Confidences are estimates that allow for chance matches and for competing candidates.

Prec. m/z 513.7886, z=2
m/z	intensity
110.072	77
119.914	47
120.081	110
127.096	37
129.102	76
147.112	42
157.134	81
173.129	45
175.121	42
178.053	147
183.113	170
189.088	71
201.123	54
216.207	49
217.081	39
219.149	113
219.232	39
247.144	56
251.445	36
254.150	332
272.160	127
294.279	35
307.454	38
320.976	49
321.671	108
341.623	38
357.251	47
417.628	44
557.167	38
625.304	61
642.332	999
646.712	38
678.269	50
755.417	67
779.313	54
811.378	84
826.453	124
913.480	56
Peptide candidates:
* LSAIPQNQR (99%)
Modified residues: none | Formula: C43H75N15O14 | Theoretical neutral mass: 1025.5618 Da | Share of listed intensity explained: 59% | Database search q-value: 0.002
Explained peaks: y1 at 175.121, y5 at 642.332, y5 2+ at 321.671, y6 at 755.417, y7 at 826.453, y8 at 913.480, b2 at 201.123, b3 at 272.160, y5-NH3 at 625.304, b2-H2O at 183.113, b3-H2O at 254.150, a2 at 173.129

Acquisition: Digested with trypsin. How were the spectra acquired? On Q Exactive, using HCD.